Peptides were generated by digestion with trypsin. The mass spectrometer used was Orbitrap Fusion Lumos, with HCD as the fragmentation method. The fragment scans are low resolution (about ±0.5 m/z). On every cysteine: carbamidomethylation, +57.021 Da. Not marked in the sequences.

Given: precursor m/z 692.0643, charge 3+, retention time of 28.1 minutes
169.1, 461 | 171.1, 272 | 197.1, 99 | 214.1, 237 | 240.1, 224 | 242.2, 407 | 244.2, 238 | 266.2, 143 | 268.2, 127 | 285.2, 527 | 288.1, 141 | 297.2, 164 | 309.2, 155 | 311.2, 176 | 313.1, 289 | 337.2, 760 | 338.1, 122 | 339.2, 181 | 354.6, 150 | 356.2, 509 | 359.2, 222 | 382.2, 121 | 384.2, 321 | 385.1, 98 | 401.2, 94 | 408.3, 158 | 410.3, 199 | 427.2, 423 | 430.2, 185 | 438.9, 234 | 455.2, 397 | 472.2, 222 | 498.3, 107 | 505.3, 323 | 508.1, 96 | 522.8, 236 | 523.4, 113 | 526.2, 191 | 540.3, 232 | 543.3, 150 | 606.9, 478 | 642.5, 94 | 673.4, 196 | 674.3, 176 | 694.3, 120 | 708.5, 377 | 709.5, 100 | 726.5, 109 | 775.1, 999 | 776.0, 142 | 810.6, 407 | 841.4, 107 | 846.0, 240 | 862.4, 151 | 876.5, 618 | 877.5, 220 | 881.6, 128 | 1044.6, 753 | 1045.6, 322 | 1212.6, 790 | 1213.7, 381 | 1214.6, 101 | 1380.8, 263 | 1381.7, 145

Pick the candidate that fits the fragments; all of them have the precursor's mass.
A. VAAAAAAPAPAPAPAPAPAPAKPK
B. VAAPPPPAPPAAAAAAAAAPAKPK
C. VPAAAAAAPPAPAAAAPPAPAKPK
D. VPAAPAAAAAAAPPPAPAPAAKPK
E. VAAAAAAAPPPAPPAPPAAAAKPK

A, peptide VAAAAAAPAPAPAPAPAPAPAKPK. Matched ions (b and y): 25 for A, 5 for B, 11 for C, 10 for D and 14 for E.

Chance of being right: 0.99
Interpreted peaks: 171.1: b2+ | 214.1: a3+ | 242.2: b3+ | 244.2: y2+ | 285.2: a4+ | 313.1: b4+ | 356.2: a5+ | 384.2: b5+ | 385.1: b5+ 13C | 427.2: a6+ | 438.9: y9++ | 455.2: b6+ | 498.3: a7+ | 522.8: y11++ | 526.2: b7+ | 540.3: y5+ | 606.9: y13++ | 642.5: y14++ | 694.3: b9+ | 708.5: y7+ | 709.5: y7+ 13C | 726.5: y16++ | 775.1: y17++ | 810.6: y18++ | 846.0: y19++ | 862.4: b11+ | 876.5: y9+ | 877.5: y9+ 13C | 881.6: y20++ | 1044.6: y11+ | 1045.6: y11+ 13C | 1212.6: y13+ | 1213.7: y13+ 13C | 1380.8: y15+ | 1381.7: y15+ 13C